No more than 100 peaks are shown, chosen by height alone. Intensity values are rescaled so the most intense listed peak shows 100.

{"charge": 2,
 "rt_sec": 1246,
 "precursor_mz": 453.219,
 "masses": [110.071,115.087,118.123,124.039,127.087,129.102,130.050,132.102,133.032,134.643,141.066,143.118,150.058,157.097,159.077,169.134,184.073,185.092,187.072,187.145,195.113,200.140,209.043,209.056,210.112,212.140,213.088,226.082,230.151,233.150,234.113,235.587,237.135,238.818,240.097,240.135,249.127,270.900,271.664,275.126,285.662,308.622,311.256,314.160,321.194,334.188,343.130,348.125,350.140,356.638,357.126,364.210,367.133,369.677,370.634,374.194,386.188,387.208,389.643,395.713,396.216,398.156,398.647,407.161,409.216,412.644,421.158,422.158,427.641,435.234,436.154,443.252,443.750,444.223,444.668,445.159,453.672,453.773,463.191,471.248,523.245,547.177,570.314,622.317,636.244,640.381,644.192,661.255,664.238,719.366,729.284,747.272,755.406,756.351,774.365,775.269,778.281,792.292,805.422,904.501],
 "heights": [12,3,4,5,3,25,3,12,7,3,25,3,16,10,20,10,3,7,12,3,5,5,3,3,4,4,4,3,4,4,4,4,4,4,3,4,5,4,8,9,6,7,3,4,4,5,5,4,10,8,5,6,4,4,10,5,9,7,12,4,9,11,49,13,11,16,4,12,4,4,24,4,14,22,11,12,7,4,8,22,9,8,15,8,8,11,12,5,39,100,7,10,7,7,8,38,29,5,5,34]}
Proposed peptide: GEPVHHVM (firm, 99%)
Modifications: none | Chemical formula: C39H60N12O11S | Calculated mass: 904.4225 Da | Share of listed intensity explained: 19% | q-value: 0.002
Fragment annotation: 150.058 y1 | 249.127 y2 | 386.188 y3 | 523.245 y4 | 622.317 y5 | 719.366 y6 | 187.072 b2 | 159.077 a2 | 110.071 immonium H

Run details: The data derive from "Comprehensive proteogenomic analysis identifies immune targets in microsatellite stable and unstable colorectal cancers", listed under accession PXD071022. The material is from Homo sapiens. Experimental condition: material: primary tumor tissue (large intestine); clinical group: colorectal adenocarcinoma; extract: HLA class I peptides (W6/32 immunoprecipitation). Sample preparation did not include digestion with a protease. Acquisition instrument: Orbitrap Ascend.